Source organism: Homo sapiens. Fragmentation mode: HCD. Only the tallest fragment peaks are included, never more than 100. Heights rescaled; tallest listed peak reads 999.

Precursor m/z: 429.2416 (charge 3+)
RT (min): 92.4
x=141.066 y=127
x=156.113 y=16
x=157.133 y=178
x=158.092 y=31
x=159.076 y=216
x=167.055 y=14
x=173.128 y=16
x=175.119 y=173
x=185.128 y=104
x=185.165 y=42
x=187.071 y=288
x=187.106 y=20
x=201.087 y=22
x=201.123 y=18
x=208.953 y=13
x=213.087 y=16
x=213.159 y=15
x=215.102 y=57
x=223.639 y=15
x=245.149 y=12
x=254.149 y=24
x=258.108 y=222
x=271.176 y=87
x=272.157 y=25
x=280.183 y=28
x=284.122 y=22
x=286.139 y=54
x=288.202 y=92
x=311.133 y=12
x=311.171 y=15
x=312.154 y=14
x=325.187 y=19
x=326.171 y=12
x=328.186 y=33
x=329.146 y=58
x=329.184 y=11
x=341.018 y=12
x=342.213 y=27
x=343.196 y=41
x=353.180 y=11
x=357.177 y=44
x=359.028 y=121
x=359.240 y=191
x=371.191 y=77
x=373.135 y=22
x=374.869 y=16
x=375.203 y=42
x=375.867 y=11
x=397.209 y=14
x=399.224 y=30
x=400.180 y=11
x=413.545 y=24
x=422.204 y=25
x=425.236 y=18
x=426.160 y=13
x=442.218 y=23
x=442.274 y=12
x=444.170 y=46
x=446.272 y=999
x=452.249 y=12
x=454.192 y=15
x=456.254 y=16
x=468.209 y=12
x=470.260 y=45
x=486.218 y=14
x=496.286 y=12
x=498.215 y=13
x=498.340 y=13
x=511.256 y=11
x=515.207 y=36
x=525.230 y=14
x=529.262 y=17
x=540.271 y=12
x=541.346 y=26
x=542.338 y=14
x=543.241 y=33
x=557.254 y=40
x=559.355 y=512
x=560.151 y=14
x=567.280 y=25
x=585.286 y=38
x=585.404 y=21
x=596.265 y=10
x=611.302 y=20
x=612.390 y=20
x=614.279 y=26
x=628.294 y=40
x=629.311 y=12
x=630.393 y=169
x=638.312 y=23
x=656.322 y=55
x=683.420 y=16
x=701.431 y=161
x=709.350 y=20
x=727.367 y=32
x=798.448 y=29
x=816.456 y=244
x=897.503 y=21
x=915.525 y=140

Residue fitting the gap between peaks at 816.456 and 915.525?
Gap of 99.069 observed, consistent with residue mass 99.068 for valine (V).

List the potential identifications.
GEAIVDAALSALR
Estimated confidence: 99%
Other possibilities: none found

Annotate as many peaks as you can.
157.133: AI-CO internal | 158.092: y1-NH3 | 159.076: a2 | 173.128: LS-CO internal | 175.119: y1 | 185.128: AI internal | 185.165: IV-CO internal | 187.071: b2 | 187.106: VD-CO internal | 201.087: EA internal | 201.123: LS internal | 213.159: IV internal | 215.102: VD internal | 223.639: y4++ | 258.108: b3 | 271.176: y2-NH3 | 280.183: y5++ | 286.139: VDA internal | 288.202: y2 | 328.186: IVD internal | 342.213: y3-NH3 | 343.196: a4 | 353.180: b4-H2O | 357.177: VDAA internal | 359.240: y3 | 371.191: b4 | 399.224: AIVD internal | 446.272: y4 | 452.249: b5-H2O | 470.260: b5 | 541.346: y5-H2O | 559.355: y5 | 567.280: b6-H2O | 585.286: b6 | 630.393: y6 | 638.312: b7-H2O | 656.322: b7 | 683.420: y7-H2O | 701.431: y7 | 709.350: b8-H2O | 727.367: b8 | 798.448: y8-H2O | 816.456: y8 | 915.525: y9

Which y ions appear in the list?
y1, y2, y3, y4, y5, y6, y7, y8 and y9.